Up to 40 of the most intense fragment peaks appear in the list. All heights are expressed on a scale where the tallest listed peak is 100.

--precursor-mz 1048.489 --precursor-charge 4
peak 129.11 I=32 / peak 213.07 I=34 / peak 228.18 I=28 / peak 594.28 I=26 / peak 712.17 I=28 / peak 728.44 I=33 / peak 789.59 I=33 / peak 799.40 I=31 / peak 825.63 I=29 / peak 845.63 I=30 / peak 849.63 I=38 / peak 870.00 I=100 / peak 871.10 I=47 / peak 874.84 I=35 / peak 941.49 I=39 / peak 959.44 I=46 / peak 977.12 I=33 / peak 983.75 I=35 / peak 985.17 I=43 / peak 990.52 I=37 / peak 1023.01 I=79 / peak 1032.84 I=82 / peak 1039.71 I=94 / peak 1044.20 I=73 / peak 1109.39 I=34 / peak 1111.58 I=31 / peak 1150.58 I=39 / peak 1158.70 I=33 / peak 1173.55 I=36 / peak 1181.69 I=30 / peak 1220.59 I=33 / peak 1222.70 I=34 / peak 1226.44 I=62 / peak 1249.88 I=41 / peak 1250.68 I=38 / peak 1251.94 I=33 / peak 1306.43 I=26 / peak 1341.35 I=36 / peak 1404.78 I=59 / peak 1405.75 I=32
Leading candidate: VASGEAGGITQHIGAYHVETEN(deam)GMITFLDTPGHAAFTSM(ox)R
ID confidence: 0.45
Not ruled out: VASGEAGGITQHIGAYHVETENGMITFLDTPGHAAFTSM(ox)R at M+1 (prob. 0.10)
Peak labels under the best match: 728.44: y6, 799.40: y7, 825.63: b17^2, 1044.20: parent-18^4, 1150.58: y31^3, 1226.44: y34^3, 1306.43: y12, 1341.35: y38^3

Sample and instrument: Digest: trypsin. MS instrument: Orbitrap Fusion | fragmentation: HCD. Fragment m/z values are accurate only to about 0.5.